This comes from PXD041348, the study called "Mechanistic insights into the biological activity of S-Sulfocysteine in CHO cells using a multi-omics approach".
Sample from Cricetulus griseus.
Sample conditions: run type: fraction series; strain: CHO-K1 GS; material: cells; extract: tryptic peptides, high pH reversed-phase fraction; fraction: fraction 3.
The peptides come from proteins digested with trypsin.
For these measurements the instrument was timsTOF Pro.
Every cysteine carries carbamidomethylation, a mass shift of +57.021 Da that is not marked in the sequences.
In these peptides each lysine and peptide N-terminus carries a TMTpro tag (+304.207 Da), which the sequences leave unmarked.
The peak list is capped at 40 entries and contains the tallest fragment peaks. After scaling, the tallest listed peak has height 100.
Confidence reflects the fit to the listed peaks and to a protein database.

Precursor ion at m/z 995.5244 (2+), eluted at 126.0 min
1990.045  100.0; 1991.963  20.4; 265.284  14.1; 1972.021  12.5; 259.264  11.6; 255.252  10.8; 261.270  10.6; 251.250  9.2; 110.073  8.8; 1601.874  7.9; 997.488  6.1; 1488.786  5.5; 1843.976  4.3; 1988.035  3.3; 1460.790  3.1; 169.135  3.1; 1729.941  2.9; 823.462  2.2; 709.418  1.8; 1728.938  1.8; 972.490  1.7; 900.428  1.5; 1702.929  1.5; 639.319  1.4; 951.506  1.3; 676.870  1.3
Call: GYALNPVANFHLQNGA (prob. 90%)
Mods: only the fixed ones
Formula: C84[13C]7H137N23[15N]2O25
Calculated monoisotopic mass: 1989.0393 Da
Explained intensity: 56%
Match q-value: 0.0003
Termini: one end was not made by the enzyme
Residues the ladder does not order: G1-L4, P6-A8, N9-F10, G15-A16
Fragment matches:
1990.05	precursor
110.07	H immonium
1601.87	b12
1488.79	b11
1843.98	b14
1460.79	a11
1729.94	b13
823.46	b5
709.42	b4
900.43	y8
639.32	y6